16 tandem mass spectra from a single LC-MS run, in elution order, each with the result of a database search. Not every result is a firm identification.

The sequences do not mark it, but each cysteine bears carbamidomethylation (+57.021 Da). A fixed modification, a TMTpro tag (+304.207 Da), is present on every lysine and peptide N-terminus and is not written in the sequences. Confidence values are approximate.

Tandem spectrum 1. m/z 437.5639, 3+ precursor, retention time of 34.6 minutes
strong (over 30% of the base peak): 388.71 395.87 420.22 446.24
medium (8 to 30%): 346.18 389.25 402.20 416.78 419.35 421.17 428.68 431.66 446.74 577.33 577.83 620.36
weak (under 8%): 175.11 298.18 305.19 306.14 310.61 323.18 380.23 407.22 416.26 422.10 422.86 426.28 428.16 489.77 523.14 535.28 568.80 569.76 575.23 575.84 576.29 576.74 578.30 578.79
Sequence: DDRPSGGFR [0.80]
Assigned peaks: y1 175.11 | y2-NH3 305.19 | y6++ 310.61 | b3++ 346.18 | y7++ 388.71 | b1 420.22 | b1 isotope 421.17 | p-H2O+++ 431.66 | y8++ 446.24 | y5 523.14 | b2 535.28 | b8++ 568.80 | y6 620.36

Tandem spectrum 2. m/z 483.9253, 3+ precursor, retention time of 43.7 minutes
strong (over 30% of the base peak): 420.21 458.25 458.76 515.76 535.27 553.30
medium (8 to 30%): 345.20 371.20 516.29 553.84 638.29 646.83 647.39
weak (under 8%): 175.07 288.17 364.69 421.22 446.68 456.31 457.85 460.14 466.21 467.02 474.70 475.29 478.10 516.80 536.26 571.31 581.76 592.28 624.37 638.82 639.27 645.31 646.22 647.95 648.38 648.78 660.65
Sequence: DDGIREDGIR [0.98]
Assigned peaks: y1 175.07 | y2 288.17 | y3 345.20 | b1 420.21 | b1 isotope 421.22 | y8++ 458.25 | y4 460.14 | y9++ 515.76 | b2 535.27 | b2 isotope 536.26 | b7++ 553.30 | b8++ 581.76 | b3 592.28 | b9++ 638.29

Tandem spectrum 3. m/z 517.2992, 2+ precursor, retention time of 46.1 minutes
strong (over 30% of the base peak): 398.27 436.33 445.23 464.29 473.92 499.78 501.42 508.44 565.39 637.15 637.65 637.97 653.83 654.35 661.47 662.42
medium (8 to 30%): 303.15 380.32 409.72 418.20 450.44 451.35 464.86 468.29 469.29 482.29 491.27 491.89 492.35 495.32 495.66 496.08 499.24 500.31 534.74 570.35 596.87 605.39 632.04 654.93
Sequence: unassigned

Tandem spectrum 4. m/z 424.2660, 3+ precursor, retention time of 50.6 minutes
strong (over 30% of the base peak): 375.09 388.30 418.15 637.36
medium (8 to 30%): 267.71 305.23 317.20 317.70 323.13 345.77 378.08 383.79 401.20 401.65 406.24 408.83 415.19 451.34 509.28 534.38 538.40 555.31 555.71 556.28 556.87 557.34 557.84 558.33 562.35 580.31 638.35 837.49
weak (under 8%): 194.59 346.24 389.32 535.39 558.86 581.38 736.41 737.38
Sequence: unidentified

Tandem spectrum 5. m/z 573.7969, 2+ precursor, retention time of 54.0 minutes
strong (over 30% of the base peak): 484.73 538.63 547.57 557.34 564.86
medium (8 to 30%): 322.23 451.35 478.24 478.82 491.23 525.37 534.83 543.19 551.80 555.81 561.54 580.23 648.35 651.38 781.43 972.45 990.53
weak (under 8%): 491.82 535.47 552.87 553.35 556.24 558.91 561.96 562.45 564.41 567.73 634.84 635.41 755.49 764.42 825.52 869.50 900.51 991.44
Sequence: none found

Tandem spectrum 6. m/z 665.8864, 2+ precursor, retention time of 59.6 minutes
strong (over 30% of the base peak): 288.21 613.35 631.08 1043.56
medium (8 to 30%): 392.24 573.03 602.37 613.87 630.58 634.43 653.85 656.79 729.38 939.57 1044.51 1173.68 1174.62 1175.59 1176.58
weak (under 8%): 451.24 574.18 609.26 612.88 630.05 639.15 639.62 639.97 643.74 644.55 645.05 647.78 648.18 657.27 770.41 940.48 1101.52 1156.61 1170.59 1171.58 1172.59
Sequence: SPLPATGDLR [0.75]
Assigned peaks: y2 288.21 | b1 392.24 | b3 602.37 | p-H2O++ 656.79 | y7 729.38 | b5 770.41 | y9 939.57 | y9 isotope 940.48 | b8 1043.56 | b8 isotope 1044.51 | b9 1156.61

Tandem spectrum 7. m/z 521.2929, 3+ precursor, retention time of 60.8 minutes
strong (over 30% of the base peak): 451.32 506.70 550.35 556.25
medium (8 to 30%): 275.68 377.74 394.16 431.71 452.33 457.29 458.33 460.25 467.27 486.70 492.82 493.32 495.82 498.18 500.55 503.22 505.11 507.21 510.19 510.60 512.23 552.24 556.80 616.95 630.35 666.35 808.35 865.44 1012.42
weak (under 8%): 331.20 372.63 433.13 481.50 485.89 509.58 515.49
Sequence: none found

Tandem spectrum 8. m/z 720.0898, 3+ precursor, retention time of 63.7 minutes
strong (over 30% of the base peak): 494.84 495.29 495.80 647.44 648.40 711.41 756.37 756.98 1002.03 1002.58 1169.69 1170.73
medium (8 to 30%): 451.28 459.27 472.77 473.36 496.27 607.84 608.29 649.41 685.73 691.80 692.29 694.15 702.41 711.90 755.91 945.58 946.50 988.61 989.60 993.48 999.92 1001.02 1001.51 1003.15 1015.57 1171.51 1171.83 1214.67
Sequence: none found

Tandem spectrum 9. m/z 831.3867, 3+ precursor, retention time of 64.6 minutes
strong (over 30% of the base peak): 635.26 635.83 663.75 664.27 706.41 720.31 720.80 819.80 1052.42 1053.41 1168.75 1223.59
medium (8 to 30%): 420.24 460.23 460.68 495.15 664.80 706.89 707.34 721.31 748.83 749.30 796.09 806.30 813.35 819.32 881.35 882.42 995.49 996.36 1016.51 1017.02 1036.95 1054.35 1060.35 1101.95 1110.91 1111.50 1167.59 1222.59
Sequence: none found

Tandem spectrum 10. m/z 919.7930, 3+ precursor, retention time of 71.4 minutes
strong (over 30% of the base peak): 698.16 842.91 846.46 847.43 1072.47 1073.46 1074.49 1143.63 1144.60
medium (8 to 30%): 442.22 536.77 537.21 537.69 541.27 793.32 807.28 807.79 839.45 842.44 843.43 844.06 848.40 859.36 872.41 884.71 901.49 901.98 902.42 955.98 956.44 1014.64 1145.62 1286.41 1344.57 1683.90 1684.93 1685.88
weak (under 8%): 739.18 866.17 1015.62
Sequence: unassigned

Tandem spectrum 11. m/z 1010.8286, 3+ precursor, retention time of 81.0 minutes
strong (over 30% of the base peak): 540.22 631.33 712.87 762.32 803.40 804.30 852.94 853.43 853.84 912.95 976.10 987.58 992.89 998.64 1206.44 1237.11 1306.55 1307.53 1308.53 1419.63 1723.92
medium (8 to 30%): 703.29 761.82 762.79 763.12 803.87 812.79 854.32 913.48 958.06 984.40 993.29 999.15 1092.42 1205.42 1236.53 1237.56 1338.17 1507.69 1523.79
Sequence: no confident match

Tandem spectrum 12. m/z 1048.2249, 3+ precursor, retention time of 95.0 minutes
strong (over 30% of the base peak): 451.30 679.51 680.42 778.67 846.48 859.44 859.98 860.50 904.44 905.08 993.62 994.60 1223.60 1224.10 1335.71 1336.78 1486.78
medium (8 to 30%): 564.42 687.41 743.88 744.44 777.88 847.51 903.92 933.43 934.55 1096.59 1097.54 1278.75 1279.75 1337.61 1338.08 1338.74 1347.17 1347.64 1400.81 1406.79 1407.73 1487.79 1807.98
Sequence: unknown

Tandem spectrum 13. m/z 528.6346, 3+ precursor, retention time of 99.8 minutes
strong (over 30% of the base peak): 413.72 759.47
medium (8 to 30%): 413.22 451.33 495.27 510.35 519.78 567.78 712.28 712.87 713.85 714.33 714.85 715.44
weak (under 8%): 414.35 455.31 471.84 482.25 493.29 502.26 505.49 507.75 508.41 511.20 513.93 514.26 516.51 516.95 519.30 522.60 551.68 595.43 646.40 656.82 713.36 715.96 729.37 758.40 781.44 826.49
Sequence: not identified

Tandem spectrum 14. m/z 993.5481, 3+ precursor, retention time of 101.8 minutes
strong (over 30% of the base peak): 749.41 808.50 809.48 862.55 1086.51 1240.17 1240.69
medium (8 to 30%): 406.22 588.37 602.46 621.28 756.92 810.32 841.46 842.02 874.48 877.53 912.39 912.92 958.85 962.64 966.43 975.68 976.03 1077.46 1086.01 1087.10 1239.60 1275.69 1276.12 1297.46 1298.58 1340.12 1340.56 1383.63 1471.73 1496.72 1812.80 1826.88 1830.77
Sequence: none found

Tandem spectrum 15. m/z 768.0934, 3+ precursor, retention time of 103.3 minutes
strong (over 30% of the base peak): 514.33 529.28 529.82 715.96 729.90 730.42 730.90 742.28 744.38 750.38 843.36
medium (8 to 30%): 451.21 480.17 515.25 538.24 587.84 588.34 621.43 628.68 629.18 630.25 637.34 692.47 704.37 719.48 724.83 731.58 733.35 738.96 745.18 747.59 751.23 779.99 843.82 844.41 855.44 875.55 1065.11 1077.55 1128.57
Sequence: not identified

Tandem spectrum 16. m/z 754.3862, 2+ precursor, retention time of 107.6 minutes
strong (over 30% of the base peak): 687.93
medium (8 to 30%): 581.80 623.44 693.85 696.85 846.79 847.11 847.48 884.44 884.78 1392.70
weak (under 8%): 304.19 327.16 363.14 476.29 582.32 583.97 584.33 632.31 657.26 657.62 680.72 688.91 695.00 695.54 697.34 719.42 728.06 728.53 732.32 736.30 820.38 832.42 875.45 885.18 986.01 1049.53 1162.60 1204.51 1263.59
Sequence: no reliable match

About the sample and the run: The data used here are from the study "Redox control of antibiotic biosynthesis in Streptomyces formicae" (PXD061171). Sample origin: Streptomyces formicae. The sample: material: whole-cell biomass; medium: SFM agar; time: 5 days growth. The digestion used trypsin. Data were collected with CID fragmentation on Orbitrap Eclipse. Low-resolution MS/MS; allow 0.5 m/z on fragment masses.